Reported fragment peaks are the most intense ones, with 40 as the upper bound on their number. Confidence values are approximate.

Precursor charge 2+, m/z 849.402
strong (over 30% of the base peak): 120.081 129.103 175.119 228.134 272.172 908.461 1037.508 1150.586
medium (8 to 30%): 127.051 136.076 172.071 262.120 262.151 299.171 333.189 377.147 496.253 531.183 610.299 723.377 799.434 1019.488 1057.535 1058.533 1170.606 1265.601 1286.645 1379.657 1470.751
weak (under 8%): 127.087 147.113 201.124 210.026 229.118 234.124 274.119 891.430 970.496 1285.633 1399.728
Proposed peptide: GNFNDLEGQLNYASR (0.90)
Monoisotopic mass: 1696.7805 Da | Intensity explained: 72% | Bond coverage: 12 of 14 | Precursor neutral mass: 1696.789 Da | Residues whose order the peaks leave open: G1-N2, G8-Q9
Peak identities:
908.461,y8
1037.508,y9
120.081,imm(F)
228.134,int LN
1150.586,y10
175.119,y1
1265.601,y11
723.377,y6
610.299,y5
172.071,b2
299.171,int GQL
333.189,y3
1379.657,y12
136.076,imm(Y)
377.147,int FND
496.253,y4
262.151,y2
531.183,b5-NH3
1019.488,y9-H2O
262.120,int NF
201.124,int DL-CO
891.430,y8-NH3
229.118,int DL
234.124,int NF-CO

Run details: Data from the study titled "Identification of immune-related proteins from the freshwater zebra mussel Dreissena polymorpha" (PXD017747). The origin of the sample is Dreissena polymorpha. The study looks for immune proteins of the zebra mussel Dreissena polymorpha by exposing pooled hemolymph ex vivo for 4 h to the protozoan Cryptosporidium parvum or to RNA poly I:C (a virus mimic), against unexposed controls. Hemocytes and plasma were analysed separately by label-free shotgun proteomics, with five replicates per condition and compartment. Proteins were proteolysed with trypsin. Instrument = Q Exactive HF.